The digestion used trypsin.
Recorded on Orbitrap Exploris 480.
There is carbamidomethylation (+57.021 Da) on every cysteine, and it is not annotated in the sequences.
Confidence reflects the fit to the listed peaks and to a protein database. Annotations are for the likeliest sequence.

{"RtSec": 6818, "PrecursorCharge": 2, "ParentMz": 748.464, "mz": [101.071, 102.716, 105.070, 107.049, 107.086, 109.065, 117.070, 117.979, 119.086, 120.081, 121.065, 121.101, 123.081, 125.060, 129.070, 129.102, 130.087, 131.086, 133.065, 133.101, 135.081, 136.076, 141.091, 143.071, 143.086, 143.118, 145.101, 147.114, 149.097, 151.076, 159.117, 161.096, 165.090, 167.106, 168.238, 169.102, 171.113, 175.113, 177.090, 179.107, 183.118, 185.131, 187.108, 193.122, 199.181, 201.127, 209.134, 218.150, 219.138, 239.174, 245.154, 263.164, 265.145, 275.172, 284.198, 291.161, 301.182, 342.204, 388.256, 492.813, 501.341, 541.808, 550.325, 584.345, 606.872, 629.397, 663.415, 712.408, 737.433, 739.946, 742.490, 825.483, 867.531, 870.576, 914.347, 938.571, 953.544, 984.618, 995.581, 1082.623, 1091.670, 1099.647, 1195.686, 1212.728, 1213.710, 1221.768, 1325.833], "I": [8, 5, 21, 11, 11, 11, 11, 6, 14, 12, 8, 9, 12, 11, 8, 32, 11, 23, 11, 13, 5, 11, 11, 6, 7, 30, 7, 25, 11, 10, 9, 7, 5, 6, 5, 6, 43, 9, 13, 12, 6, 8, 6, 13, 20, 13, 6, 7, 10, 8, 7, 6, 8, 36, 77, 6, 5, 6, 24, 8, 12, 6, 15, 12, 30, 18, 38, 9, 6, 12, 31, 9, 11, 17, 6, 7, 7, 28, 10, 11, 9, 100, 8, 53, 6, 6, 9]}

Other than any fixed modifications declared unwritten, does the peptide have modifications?
The answer is no.

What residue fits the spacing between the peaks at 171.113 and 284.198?
The residue matching the gap of 113.085 is leucine or isoleucine (L/I), residue mass 113.084.

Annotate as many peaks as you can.
Q immonium = 101.071; y1-H2O = 129.102; y1-NH3 = 130.087; a2 = 143.118; y1 = 147.114; b2 = 171.113; y2-NH3 = 201.127; y2 = 218.150; y3 = 275.172; b3 = 284.198; int(LID) = 342.204; y4 = 388.256; y9(2+) = 492.813; y5 = 501.341; y10-NH3(2+) = 541.808; y10(2+) = 550.325; y11(2+) = 606.872; y6 = 629.397; y12(2+) = 663.415; b7-NH3 = 737.433; p-NH3(2+) = 739.946; y7 = 742.490; b8 = 867.531; y8 = 870.576; y9 = 984.618; b9 = 995.581; y10-NH3 = 1082.623; y10 = 1099.647; y11-NH3 = 1195.686; y11 = 1212.728; b11 = 1221.768; y12 = 1325.833

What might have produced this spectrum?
{"GLLIDNKLQLLGAK": 0.99}

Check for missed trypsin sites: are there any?
1, after K7.

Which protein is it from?
External NADH-ubiquinone oxidoreductase 1, mitochondrial (NDE1, P40215), residues 404 to 417.

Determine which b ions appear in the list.
b2, b3, b8, b9 and b11.